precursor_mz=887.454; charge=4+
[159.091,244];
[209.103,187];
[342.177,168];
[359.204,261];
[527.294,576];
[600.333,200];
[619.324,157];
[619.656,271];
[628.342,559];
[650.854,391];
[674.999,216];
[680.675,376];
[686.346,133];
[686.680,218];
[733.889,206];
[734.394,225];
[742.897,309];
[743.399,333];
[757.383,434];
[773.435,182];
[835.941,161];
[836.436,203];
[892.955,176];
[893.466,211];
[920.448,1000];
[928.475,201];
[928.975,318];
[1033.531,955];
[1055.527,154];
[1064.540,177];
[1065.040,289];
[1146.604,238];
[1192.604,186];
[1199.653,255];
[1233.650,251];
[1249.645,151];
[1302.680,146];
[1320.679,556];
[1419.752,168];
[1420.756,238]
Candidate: HATRPPLPTLDTPSWNANSAVSSIIYETPAPSR (confident, 99%)
Modified residues: none; Elemental formula: C157H244N44O50; Backbone bonds with an ion: 19 of 32; Protein match: Acetolactate synthase small subunit, mitochondrial (ILV6, P25605); Protein positions: 40-72; Organism: Saccharomyces cerevisiae; Precursor neutral mass: 3545.787 Da; Order taken from the database: H1-A2, T3-L7, P8-D11, P13-S14, N18-S19, P29-A30, P31-R33
Marked peaks:
  159.091 W immonium
  209.103 b2+
  342.177 y3-NH3+
  359.204 y3+
  527.294 y5+
  600.333 b11++
  619.324 b17+++
  619.656 b17+++ iso1
  628.342 y6+
  650.854 b12++
  686.346 b19+++
  686.680 b19+++ iso1
  733.889 b14-H2O++
  734.394 b14-H2O++ iso1
  742.897 b14++
  743.399 b14++ iso1
  757.383 y7+
  773.435 b7+
  835.941 b15++
  836.436 b15++ iso1
  892.955 b16++
  920.448 y8+
  928.475 b17++
  928.975 b17++ iso1
  1033.531 y9+
  1055.527 b20-H2O++
  1064.540 b20++
  1065.040 b20++ iso1
  1146.604 y10+
  1199.653 b11+
  1233.650 y11+
  1302.680 y12-H2O+
  1320.679 y12+
  1419.752 y13+
  1420.756 y13+ iso1

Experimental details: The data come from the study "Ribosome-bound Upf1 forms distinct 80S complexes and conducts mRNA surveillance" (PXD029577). Source species: Saccharomyces cerevisiae. Sample conditions: method: Orbitrap Fusion Lumos, C-terminal FLAG tag dataset. Digestion of the proteins employed trypsin.